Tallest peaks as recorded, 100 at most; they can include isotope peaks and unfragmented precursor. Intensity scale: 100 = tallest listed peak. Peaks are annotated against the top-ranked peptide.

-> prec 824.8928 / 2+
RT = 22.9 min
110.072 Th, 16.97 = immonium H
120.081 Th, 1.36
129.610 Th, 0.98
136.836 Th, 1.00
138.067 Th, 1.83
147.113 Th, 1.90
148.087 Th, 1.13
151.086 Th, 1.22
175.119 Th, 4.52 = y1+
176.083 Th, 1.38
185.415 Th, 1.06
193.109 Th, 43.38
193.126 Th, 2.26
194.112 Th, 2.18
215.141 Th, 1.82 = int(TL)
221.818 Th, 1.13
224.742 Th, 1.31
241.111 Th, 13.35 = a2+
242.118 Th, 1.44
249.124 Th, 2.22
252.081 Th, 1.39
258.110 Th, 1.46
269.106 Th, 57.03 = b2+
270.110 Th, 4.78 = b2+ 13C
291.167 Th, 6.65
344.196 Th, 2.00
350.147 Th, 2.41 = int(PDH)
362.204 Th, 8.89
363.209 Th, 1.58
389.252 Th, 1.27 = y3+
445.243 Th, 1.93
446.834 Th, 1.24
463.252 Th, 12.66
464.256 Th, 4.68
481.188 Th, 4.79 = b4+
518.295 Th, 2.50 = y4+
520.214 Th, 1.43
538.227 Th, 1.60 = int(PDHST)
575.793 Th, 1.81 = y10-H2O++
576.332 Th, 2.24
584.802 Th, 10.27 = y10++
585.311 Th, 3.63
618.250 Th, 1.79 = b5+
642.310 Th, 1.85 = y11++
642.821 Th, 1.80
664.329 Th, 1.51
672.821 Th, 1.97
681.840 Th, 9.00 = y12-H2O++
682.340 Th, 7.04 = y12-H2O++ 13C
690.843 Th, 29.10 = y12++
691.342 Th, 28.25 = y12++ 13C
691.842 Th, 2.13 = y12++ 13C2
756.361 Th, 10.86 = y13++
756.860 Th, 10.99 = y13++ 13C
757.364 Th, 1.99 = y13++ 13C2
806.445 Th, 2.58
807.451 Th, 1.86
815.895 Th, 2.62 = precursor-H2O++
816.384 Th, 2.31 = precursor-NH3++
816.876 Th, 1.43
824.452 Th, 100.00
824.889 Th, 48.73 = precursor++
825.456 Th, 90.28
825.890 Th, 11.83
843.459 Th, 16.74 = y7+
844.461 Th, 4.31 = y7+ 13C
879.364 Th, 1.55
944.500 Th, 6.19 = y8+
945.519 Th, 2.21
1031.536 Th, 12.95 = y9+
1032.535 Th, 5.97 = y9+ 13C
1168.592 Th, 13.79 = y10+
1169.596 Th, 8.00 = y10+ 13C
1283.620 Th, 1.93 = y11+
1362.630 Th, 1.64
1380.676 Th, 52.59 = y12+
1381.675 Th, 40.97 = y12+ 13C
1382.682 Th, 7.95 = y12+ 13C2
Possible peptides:
  HMPDHSTPVEETLR (almost certain, 99%)
Chemical formula: C69H109N21O24S | Calculated monoisotopic mass: 1647.7675 Da | Error: +2.1 ppm | Cleavages seen: 10 of 13 | From protein: Aldo-keto reductase family 7 member A3 (AKR7A3, O95154) | Protein positions: 113-126 | Neutral mass: 1647.771 Da | Order not shown by the fragments: P8-E10, T12-L13

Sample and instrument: The sample material stems from Homo sapiens. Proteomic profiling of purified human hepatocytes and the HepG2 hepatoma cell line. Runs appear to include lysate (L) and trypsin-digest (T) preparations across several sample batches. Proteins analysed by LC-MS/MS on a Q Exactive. Conditions of this sample: method: Q Exactive, LC-MS/MS. The fragmentation method was HCD.